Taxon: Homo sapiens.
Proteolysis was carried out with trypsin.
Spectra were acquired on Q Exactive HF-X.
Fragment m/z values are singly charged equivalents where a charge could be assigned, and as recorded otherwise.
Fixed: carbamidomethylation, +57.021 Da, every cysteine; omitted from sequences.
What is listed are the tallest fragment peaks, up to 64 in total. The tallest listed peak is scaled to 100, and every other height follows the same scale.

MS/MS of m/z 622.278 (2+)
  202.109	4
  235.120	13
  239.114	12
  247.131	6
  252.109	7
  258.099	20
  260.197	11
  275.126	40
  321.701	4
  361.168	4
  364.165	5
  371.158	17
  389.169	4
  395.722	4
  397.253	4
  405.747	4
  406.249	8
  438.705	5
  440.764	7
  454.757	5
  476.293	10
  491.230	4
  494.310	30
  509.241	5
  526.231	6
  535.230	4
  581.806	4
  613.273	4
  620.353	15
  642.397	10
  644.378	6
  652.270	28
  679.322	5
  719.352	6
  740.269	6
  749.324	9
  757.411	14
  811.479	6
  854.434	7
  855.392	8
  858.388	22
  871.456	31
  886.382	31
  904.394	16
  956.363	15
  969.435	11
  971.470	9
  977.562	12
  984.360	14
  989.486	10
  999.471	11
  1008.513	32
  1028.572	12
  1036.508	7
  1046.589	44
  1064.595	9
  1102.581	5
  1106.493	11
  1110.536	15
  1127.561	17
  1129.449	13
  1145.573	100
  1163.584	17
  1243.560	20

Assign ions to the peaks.
260.197  y2+ +LK
397.253  y3+ +H
494.310  y4+ +P
855.392  y7+ +HGS[Phospho]
969.435  y8+ +N
1106.493  y9+ +H
275.126  b2+ +HH
389.169  b3+ +N
526.231  b4+ +H
984.360  b8+
620.353  y6-H3PO4+
757.411  y7-H3PO4+
871.456  y8-H3PO4+
1008.513  y9-H3PO4+
371.158  b3-H2O+
652.270  b6-H3PO4+
749.324  b7-H3PO4+
886.382  b8-H3PO4+
999.471  b9-H3PO4+
247.131  a2+
956.363  a8+
613.273  parent-H2O++

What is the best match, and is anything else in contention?
HHNHGS[Phospho]PHLK, 99%

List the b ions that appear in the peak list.
b2, b3, b4 and b8.

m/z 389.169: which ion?
The signal at m/z 389.169 is annotated b3+: the first 3 residues (HHN), charge 1+.